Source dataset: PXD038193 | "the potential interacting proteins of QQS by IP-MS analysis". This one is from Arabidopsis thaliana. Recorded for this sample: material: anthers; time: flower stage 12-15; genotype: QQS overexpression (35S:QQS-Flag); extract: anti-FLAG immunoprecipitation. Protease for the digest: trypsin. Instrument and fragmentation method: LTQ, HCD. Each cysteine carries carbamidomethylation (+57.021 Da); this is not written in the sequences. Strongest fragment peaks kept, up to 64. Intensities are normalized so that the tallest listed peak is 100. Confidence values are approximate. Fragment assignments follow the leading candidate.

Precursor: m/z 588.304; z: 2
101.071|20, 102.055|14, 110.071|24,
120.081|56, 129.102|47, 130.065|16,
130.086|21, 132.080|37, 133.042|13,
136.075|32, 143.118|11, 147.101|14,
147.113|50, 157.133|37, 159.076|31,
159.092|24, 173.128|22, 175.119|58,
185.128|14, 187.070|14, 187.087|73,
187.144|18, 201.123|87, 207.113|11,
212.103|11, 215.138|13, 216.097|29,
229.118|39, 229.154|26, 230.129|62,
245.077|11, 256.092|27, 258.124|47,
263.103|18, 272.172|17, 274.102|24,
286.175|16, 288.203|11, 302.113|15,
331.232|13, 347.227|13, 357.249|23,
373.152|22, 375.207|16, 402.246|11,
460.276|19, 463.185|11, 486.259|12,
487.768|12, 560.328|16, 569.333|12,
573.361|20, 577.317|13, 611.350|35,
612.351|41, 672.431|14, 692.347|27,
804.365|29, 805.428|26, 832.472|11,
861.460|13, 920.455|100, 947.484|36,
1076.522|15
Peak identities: 147.113 [y(1)], 331.232 [y(3)], 460.276 [y(4)], 573.361 [y(5)], 672.431 [y(6)], 832.472 [y(7)], 947.484 [y(8)], 1076.522 [y(9)], 229.118 [b(2)], 129.102 [y(1)-H2O], 130.086 [y(1)-NH3], 201.123 [a(2)], 102.055 [Imm-E], 133.042 [Imm-C(cam)]
Suggested sequence: VEDCVIELAK (confidence 99%)
Modifications: only the fixed ones
Formula: C50H86N12O18S
Monoisotopic mass: 1174.5904 Da
Bond coverage: 8 of 9
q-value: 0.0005
Observed mass: 1174.593 Da
Residues the ladder does not order: L8-A9